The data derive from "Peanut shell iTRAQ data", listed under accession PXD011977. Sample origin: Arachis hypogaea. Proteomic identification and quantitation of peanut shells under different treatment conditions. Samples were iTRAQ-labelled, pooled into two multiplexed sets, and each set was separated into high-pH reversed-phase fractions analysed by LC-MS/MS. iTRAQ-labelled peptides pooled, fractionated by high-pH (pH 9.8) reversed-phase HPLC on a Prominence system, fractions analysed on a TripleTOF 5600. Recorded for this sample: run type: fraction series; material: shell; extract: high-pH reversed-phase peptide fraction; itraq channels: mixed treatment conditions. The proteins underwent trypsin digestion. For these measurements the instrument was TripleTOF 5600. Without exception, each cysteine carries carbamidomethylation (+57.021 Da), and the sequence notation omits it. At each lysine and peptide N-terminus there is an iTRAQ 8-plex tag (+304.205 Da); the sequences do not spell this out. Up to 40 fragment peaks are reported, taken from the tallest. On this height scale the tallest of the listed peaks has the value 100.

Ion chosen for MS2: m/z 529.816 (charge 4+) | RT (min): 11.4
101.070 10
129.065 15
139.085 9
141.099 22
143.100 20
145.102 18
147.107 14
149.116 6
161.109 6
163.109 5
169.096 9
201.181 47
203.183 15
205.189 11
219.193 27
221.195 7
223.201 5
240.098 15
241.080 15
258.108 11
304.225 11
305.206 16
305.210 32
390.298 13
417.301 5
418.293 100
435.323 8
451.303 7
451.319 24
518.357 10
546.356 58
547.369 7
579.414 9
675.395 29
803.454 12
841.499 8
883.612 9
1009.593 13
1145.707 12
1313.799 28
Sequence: LQEQPAFDKK
Estimated confidence: secure
Mods: only the fixed ones | Chemical formula: C75[13C]21H158N23[15N]3O26 | Share of listed intensity explained: 53% | Bond coverage: 7 of 9 | Observed mass: 2115.235 Da | Order taken from the database: P5-A6, F7-D8
Fragment assignments: b1 418.29; b2 546.36; cleaved tag 305.21; b3 675.40; y6 1313.80; y1 451.32; int. QE-18 240.10; a1 390.30; y4 1145.71; b4 803.45; int. QE 258.11; a2 518.36; imm(Q) 101.07; y2 883.61; int. PA 169.10